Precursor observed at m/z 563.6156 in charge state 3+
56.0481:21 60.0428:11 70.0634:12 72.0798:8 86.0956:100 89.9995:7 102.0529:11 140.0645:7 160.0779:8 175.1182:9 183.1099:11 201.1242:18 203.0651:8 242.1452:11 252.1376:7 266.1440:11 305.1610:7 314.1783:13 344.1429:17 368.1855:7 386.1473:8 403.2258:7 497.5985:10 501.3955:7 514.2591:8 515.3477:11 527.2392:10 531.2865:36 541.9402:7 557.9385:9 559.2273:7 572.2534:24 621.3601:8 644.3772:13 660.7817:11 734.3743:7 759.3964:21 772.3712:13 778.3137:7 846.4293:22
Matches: {"LDDLDLSASDLQVQ(deam)R": "95%"}
PTMs: deamidation on Q14
Calculated monoisotopic mass: 1687.8265 Da
Precursor mass error: -0.9 ppm
Bonds covered: 9 of 14
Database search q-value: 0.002
Observed mass: 1687.825 Da
Stretches of unproven order: L1-D3, L4-D5, L6-S7, V13-Q14
Explained peaks: 175.12 y1; 403.23 y3; 531.29 y4; 266.14 y4²⁺; 644.38 y5; 759.40 y6; 846.43 y7; 344.14 b3; 572.25 b5; 772.37 b7; 514.26 y4-NH3; 314.18 y5-NH3²⁺; 201.12 a2; 557.94 precursor-NH3³⁺; 203.07 SD internal; 72.08 immonium V; 86.10 immonium L/I

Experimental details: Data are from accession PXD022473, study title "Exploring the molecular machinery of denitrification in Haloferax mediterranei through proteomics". Sample origin: Haloferax mediterranei ATCC 33500. Conditions of this sample: strain: R-4 (ATCC 33500); material: membrane fraction (detergent micelles); genotype: wild type; treatment: anaerobic with 50 mM nitrate (denitrifying); time: 6 days anaerobic incubation; medium: 20% salt water with 0.5% yeast extract; extract: Triton X-100 solubilised membrane proteins; method: reversed-phase peptide LC, positive ESI QTOF, Auto MS/MS. The protease here was trypsin. How were the ions fragmented? By CID.